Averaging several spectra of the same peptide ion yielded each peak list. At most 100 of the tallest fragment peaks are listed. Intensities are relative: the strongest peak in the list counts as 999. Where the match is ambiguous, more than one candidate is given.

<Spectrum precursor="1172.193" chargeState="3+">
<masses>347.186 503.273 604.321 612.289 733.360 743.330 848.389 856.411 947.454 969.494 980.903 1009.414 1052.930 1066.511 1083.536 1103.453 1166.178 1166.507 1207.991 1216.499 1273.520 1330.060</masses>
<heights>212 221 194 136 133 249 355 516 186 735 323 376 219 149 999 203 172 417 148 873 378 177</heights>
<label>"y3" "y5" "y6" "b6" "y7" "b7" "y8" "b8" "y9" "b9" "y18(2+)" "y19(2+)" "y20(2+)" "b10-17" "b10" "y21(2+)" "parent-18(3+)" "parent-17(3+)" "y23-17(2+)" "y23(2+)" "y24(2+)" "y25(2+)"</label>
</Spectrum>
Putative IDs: {"APDLSQMILNPETSGPGQEDNDEEVDETGVEAK": "90%"}
Chemical formula: C144H228N38O62S
Calculated mass: 3513.5577 Da
Backbone bonds with an ion: 15 of 32
Stretches of unproven order: A1-Q6, P11-E12, P16-E24, G29-V30, E31-K33

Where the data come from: Species of origin: Zea mays. Fragmentation method: CID.